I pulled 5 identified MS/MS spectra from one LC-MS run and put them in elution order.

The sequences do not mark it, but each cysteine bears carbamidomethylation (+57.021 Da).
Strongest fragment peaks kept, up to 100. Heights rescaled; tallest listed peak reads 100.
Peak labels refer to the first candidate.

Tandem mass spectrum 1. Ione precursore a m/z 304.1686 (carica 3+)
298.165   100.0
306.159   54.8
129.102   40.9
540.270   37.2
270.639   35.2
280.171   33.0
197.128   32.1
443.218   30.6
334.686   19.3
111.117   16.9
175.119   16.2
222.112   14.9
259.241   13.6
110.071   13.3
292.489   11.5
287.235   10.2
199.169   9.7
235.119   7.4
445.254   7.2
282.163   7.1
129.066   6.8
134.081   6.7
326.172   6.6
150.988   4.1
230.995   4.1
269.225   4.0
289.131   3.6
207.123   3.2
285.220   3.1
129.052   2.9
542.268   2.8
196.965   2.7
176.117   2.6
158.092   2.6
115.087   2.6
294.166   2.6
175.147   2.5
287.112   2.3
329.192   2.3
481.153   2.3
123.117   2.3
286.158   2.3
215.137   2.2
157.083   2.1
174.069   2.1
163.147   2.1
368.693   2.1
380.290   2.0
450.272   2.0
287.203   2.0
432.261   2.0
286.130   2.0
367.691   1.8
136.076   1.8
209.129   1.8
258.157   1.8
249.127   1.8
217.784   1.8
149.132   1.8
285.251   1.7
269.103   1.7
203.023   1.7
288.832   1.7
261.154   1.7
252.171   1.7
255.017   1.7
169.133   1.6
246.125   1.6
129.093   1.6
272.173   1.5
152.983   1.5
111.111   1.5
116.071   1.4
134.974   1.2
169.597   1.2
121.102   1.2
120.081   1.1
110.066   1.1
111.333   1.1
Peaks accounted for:
| m/z | ion |
|---|---|
| 175.119 | y1 |
| 306.159 | y2 |
| 443.218 | y3 |
| 222.112 | y3(2+) |
| 540.270 | y4 |
| 270.639 | y4(2+) |
| 334.686 | y5(2+) |
| 261.154 | y6(3+) |
| 368.693 | b6(2+) |
| 158.092 | y1-NH3 |
| 289.131 | y2-NH3 |
| 326.172 | y5-NH3(2+) |
| 450.272 | b4-H2O |
| 294.166 | b5-H2O(2+) |
| 215.137 | a2 |
| 298.165 | prec-H2O(3+) |
| 207.123 | int. PH-CO |
| 235.119 | int. PH |
| 110.071 | immonium H |
Peptide matches:
* EIKPHMR | confident
Calculated mass: 909.4855 Da
Precursor mass error: -1.6 ppm
Protein: G1/S-specific cyclin-D3 (CCND3, P30281)
Residues: 51-57

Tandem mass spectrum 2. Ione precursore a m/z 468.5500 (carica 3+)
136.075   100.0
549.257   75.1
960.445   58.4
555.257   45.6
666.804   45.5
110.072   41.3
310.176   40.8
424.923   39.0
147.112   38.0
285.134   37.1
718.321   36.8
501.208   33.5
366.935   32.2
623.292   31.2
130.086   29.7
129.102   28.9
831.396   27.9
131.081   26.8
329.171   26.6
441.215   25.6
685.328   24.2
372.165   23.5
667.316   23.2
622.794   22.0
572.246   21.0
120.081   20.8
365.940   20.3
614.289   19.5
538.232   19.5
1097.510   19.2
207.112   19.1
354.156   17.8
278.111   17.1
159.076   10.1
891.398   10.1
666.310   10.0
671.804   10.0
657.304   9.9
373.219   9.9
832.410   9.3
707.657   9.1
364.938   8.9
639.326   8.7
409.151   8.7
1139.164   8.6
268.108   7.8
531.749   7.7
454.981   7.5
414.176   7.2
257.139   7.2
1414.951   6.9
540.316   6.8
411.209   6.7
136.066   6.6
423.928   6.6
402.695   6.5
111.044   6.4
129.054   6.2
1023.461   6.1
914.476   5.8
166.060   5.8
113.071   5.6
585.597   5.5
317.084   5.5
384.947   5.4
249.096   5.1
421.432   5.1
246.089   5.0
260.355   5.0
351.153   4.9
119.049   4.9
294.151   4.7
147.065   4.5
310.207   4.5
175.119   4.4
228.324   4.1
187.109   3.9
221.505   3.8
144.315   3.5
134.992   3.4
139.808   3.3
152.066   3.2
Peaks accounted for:
| m/z | ion |
|---|---|
| 147.112 | y1 |
| 310.176 | y2 |
| 441.215 | y3 |
| 555.257 | y4 |
| 718.321 | y5 |
| 831.396 | y6 |
| 960.445 | y7 |
| 1097.510 | y8 |
| 549.257 | y8(2+) |
| 622.794 | y9(2+) |
| 666.310 | y10(2+) |
| 159.076 | b2 |
| 572.246 | b5 |
| 685.328 | b6 |
| 129.102 | y1-H2O |
| 130.086 | y1-NH3 |
| 538.232 | y4-NH3 |
| 351.153 | y5-NH3(2+) |
| 657.304 | y10-H2O(2+) |
| 667.316 | b6-H2O |
| 131.081 | a2 |
| 246.089 | int. NM |
| 257.139 | int. FH-CO |
| 278.111 | int. YN |
| 285.134 | int. FH |
| 354.156 | int. SFH-H2O |
| 372.165 | int. SFH |
| 409.151 | int. YNM |
| 414.176 | int. FHE |
| 501.208 | int. SFHE |
| 110.072 | immonium H |
| 120.081 | immonium F |
| 136.075 | immonium Y |
| 623.292 | y9(2+)+i |
Peptide matches:
* ASFHELYNMYK via the M+1 peak | fairly confident
Calculated mass: 1401.6387 Da
Protein: Unconventional myosin-VI (MYO6, Q9UM54)
Residues: 709-719

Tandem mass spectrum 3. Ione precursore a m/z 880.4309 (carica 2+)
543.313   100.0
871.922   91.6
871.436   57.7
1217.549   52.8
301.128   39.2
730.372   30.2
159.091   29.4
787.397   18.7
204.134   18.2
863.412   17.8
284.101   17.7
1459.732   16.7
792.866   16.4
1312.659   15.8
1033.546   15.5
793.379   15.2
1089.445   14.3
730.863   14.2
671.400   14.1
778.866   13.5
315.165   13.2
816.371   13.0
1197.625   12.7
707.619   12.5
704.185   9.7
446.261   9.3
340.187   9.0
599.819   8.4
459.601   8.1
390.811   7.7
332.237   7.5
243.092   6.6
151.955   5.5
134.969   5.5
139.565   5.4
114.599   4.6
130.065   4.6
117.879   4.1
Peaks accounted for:
| m/z | ion |
|---|---|
| 204.134 | y2 |
| 446.261 | y4 |
| 543.313 | y5 |
| 671.400 | y6 |
| 1197.625 | y10 |
| 1312.659 | y11 |
| 1459.732 | y12 |
| 730.372 | y12(2+) |
| 787.397 | y13(2+) |
| 301.128 | b2 |
| 1089.445 | b8 |
| 1217.549 | b9 |
| 778.866 | b12(2+) |
| 315.165 | y3-H2O |
| 1033.546 | y9-NH3 |
| 284.101 | b2-NH3 |
| 871.436 | prec-H2O(2+) |
| 871.922 | prec-NH3(2+) |
| 340.187 | int. PLE |
| 159.091 | immonium W |
Peptide matches:
* WNFDFQNHKPLEGK | confident
Calculated mass: 1758.8478 Da
Precursor mass error: -0.3 ppm
Protein: Cyclin-dependent kinase inhibitor 1B (CDKN1B, P46527)
Residues: 60-73

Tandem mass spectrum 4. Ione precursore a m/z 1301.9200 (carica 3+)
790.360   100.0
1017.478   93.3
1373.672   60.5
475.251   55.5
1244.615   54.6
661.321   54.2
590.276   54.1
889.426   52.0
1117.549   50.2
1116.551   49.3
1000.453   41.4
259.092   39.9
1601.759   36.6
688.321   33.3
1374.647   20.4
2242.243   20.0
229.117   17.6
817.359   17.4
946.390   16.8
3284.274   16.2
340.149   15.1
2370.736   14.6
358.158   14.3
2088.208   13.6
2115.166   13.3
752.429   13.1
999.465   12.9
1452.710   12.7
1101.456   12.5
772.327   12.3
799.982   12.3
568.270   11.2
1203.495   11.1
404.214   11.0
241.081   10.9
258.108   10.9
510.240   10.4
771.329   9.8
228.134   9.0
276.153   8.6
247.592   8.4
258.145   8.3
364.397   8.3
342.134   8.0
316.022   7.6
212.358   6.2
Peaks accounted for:
| m/z | ion |
|---|---|
| 276.153 | y2 |
| 404.214 | y3 |
| 475.251 | y4 |
| 590.276 | y5 |
| 661.321 | y6 |
| 790.360 | y7 |
| 889.426 | y8 |
| 1017.478 | y9 |
| 1116.551 | y10 |
| 1244.615 | y11 |
| 1373.672 | y12 |
| 1601.759 | y14 |
| 688.321 | b6 |
| 817.359 | b7 |
| 946.390 | b8 |
| 258.145 | y2-H2O |
| 999.465 | y9-H2O |
| 1000.453 | y9-NH3 |
| 228.134 | int. QV |
| 229.117 | int. EV |
| 241.081 | int. EE-H2O |
| 258.108 | int. EQ |
| 259.092 | int. EE |
| 1117.549 | y10+i |
Peptide matches:
* STEEQLEEQQQQEEEVEEVEVEQVQVEADAQEK via the M+1 peak | fairly confident
Calculated mass: 3901.7349 Da
Protein: BTB/POZ domain-containing protein KCTD17 (KCTD17, Q8N5Z5)
Residues: 205-237

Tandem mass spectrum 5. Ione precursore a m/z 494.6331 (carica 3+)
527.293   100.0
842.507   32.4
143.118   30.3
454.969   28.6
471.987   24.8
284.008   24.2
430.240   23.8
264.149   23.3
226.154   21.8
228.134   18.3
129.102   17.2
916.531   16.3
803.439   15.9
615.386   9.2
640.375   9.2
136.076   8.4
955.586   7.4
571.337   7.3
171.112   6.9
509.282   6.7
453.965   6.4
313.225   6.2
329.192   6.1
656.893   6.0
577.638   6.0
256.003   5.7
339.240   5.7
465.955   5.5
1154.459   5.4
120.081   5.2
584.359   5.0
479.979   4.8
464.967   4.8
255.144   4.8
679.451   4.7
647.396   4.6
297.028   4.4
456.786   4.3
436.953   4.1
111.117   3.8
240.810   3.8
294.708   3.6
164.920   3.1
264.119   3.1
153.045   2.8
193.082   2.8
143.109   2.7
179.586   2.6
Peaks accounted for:
| m/z | ion |
|---|---|
| 329.192 | y3 |
| 430.240 | y4 |
| 527.293 | y5 |
| 264.149 | y5(2+) |
| 640.375 | y6 |
| 803.439 | y7 |
| 916.531 | y8 |
| 571.337 | y10(2+) |
| 171.112 | b2 |
| 228.134 | b3 |
| 679.451 | b7 |
| 842.507 | b8 |
| 955.586 | b9 |
| 255.144 | y2-NH3 |
| 509.282 | y5-H2O |
| 143.118 | a2 |
| 226.154 | int. PK |
| 339.240 | int. LPK |
| 615.386 | int. PKLYL |
| 136.076 | immonium Y |
Peptide matches:
* GLGLPKLYLPTGPR | confident
Calculated mass: 1480.8766 Da
Precursor mass error: +0.6 ppm
Protein: Cyclin-dependent kinase inhibitor 1 (CDKN1A, P38936)
Residues: 70-83

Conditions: This sample is of Homo sapiens origin. The peptides come from proteins digested with trypsin. Fragmentation was carried out by HCD.